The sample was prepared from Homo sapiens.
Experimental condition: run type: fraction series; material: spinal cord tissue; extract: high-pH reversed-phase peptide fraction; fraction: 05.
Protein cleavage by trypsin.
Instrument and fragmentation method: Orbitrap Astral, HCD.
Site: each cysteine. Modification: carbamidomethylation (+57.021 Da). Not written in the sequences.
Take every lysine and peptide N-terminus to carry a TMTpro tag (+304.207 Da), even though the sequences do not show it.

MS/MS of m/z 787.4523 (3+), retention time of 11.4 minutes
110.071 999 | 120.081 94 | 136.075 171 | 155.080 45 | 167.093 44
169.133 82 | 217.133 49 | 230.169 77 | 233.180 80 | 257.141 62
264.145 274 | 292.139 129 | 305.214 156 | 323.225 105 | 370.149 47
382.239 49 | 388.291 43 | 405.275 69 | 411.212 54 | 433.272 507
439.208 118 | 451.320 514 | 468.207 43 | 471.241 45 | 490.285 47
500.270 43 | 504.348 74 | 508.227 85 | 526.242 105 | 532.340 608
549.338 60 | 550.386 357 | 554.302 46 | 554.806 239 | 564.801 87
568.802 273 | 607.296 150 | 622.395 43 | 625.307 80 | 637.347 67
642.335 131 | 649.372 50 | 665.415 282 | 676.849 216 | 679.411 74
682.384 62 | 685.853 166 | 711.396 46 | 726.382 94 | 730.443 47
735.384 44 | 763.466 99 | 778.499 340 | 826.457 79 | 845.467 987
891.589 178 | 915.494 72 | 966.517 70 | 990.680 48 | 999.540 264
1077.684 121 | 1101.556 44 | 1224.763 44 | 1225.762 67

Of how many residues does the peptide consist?
Peptide length = 16 residues.

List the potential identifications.
QVPTDPGHFSVLLDVK (0.99)

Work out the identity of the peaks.
110.071 imm. H
120.081 imm. F
155.080 internal PG
292.139 internal PGH
305.214 tag ion
405.275 a1
433.272 b1
439.208 internal PGHF
451.320 y1
468.207 internal PTDPG
504.348 a2
526.242 internal PGHFS
532.340 b2
550.386 y2
568.802 b8^2+
625.307 internal PGHFSV
642.335 b9^2+
665.415 y3
676.849 b10-H2O^2+
685.853 b10^2+
726.382 b11-H2O^2+
730.443 b4
735.384 b11^2+
778.499 y4
845.467 b5
891.589 y5
999.540 b7
1077.684 y7
1224.763 y8

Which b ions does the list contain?
b1, b2, b4, b5, b7, b8, b9, b10 and b11.

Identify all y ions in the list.
y1, y2, y3, y4, y5, y7 and y8.

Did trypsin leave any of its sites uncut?
Zero.